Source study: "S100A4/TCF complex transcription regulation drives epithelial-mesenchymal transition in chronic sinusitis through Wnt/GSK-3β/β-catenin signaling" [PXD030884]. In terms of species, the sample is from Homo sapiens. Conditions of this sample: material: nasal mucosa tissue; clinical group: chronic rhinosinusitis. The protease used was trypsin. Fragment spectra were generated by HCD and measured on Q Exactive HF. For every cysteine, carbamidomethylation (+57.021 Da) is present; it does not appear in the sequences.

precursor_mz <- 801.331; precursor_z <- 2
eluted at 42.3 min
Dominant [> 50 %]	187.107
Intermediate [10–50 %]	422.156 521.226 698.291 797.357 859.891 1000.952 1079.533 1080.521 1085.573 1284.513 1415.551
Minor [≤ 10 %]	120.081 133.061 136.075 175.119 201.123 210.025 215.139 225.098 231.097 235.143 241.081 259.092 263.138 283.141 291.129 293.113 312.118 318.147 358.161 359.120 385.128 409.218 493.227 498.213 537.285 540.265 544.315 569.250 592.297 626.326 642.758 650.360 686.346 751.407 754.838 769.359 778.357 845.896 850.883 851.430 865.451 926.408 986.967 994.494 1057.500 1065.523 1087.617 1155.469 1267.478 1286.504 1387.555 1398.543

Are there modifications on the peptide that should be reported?
Modifications to report: none.

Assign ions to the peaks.
187.11: y2, 318.15: y3, 225.10: b2, 385.13: b3, 498.21: b4, 569.25: b5, 698.29: b6, 797.36: b7, 926.41: b8, 1155.47: b10, 1284.51: b11, 642.76: b11^2+, 1415.55: b12, 1267.48: b11-17, 1398.54: b12-17, 1387.56: a12, 358.16: int(EVE), 359.12: int(END)

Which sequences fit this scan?
SHCIAEVENDEMPA
Est. probability: 99%

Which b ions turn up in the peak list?
b2, b3, b4, b5, b6, b7, b8, b10, b11 and b12.

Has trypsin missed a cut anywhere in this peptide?
Zero missed sites.

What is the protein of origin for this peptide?
Albumin (ALB, P02768), residues 311 to 324.

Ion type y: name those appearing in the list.
y2 and y3.